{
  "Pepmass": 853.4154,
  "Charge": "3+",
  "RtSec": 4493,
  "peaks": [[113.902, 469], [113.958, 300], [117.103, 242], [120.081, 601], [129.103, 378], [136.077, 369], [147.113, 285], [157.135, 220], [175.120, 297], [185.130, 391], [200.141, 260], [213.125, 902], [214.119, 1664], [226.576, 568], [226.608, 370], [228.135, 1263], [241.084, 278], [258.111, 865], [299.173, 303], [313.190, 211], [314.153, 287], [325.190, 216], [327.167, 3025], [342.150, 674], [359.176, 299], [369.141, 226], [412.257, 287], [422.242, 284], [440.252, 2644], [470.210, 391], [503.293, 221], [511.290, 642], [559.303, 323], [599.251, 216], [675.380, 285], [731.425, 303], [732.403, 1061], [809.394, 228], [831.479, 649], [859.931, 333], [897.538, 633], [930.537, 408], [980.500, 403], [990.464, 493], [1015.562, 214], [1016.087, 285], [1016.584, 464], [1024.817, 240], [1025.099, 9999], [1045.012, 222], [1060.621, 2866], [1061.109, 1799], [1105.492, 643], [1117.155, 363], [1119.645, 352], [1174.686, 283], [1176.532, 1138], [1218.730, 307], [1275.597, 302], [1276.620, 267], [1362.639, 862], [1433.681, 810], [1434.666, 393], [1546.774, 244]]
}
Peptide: [Gln->pyro-Glu]-QMVQEGALTALASVADSSQEHFQK, 99%
Molecular formula: C109H172N30O39S
Theoretical neutral mass: 2557.2119 Da
Mass error: +4.9 ppm
Explained intensity: 19%
Bond coverage: 15 of 23
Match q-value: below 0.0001
Precursor neutral mass: 2557.224 Da
Order not fixed by the main ion series: Q1-V3, G6-L8, S17-E20, F22-Q23
Annotation:
- 1176.532: y(10)
- 1362.639: y(12)
- 1433.681: y(13)
- 342.150: b(3)
- 1105.492: y(9)
- 120.081: imm. F
- 990.464: y(8)
- 980.500: y(19)^2
- 470.210: b(4)
- 129.103: y(1)-H2O
- 859.931: y(16)^2
- 559.303: y(4)
- 1275.597: y(11)
- 314.153: a(3)
- 147.113: y(1)
- 422.242: y(3)
- 1546.774: y(14)
- 809.394: y(15)^2
- 1045.012: y(20)^2
- 599.251: b(5)

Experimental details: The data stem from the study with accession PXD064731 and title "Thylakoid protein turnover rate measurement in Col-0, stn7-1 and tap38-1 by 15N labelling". Species: Arabidopsis thaliana. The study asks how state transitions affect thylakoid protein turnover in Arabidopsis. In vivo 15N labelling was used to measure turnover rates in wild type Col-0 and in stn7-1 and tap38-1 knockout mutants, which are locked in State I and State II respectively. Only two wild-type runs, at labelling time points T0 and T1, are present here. The sample: strain: Col-0; genotype: wild type; treatment: 15N metabolic labelling. Enzyme used for proteolysis: trypsin. Instrument: Orbitrap Exploris 240 (fragmentation by HCD).